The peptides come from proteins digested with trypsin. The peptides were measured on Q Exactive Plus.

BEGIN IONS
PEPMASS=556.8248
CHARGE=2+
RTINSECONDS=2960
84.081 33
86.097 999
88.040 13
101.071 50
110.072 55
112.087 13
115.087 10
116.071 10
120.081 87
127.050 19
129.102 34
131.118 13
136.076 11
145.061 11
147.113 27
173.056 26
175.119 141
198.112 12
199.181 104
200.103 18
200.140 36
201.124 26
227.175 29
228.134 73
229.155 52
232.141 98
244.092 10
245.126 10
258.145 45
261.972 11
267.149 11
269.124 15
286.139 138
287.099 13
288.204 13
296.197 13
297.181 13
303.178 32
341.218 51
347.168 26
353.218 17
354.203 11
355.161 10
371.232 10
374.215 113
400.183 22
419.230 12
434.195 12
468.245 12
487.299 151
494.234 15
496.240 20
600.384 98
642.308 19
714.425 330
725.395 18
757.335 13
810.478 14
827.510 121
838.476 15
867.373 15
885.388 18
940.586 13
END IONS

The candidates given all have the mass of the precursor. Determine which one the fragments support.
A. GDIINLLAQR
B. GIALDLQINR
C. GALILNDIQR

Answer: A (GDIINLLAQR). Matched b and y fragment ions: 11 for A, 1 for B and 3 for C.

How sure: 99%
Matched peaks:
imm L/I: 86.097
imm D: 88.040
imm Q: 101.071
imm R-NH3: 112.087
a2: 145.061
b2: 173.056
y1: 175.119
internal II-CO: 199.181
internal AQ: 200.103
internal IN-CO: 200.140
internal II: 227.175
internal IN: 228.134
a3: 258.145
b3: 286.139
y2: 303.178
internal IIN: 341.218
y3: 374.215
y4: 487.299
b5-NH3: 496.240
y5: 600.384
y6: 714.425
b8: 810.478
y7: 827.510
y8: 940.586